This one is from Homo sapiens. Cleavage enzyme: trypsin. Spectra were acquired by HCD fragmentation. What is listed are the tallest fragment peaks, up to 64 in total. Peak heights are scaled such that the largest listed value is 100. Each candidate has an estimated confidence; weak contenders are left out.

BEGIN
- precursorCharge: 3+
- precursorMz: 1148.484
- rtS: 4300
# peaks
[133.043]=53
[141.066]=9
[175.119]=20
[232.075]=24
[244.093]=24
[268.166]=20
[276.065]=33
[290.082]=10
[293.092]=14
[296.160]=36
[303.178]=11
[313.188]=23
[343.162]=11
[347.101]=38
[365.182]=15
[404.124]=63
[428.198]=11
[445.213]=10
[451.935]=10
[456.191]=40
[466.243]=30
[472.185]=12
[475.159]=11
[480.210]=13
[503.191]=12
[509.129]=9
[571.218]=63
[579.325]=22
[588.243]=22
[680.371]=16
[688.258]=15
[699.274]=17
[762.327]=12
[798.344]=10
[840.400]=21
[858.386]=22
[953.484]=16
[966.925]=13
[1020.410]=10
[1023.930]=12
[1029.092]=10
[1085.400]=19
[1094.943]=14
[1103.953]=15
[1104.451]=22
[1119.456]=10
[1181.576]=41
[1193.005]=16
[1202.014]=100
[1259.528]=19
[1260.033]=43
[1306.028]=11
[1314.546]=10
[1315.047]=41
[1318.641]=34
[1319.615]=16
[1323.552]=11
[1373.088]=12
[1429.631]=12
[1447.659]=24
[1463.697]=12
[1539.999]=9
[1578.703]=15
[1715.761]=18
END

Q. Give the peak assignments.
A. 133.043 imm. C(cam) | 175.119 y1 | 232.075 internal AC[Carbamidomethyl] | 244.093 internal DQ | 268.166 a3 | 276.065 internal C[Carbamidomethyl]D | 296.160 b3 | 303.178 y2 | 343.162 internal DQV | 347.101 internal AC[Carbamidomethyl]D | 404.124 internal C[Carbamidomethyl]DQ | 428.198 a4 | 456.191 b4 | 466.243 y3 | 472.185 internal DPVC[Carbamidomethyl] | 475.159 internal AC[Carbamidomethyl]DQ | 503.191 internal C[Carbamidomethyl]DQV | 571.218 b5 | 579.325 y4 | 680.371 y5 | 688.258 internal PVC[Carbamidomethyl]DTD | 699.274 b6 | 798.344 b7 | 840.400 y6 | 858.386 y13^2+ | 953.484 y7 | 1023.930 y16^2+ | 1094.943 y17-18^2+ | 1103.953 y17^2+ | 1104.451 y17^2+ isotope | 1181.576 y9 | 1193.005 y19-18^2+ | 1202.014 y19^2+ | 1259.528 y20^2+ | 1260.033 y20^2+ isotope | 1314.546 y21-18^2+ | 1315.047 y21-17^2+ | 1318.641 y10 | 1323.552 y21^2+ | 1373.088 y22^2+ | 1447.659 y11 | 1578.703 y12 | 1715.761 y13

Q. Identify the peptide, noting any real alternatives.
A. [Gln->pyro-Glu]-QLAC[Carbamidomethyl]DQVQDPVC[Carbamidomethyl]DTDHMEHNNLC[Carbamidomethyl]TLYQR
Posterior probability: 0.99

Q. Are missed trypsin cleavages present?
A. No site was missed.

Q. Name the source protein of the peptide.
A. Reversion-inducing cysteine-rich protein with Kazal motifs (RECK, O95980), residues 713 to 740.

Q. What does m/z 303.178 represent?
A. The ion observed at m/z 303.178 is y2. It represents the last 2 residues (QR), charge 1+.

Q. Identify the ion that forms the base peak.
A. m/z 1202.014 is y19^2+: the last 19 residues (PVCDTDHMEHNNLCTLYQR), charge 2+.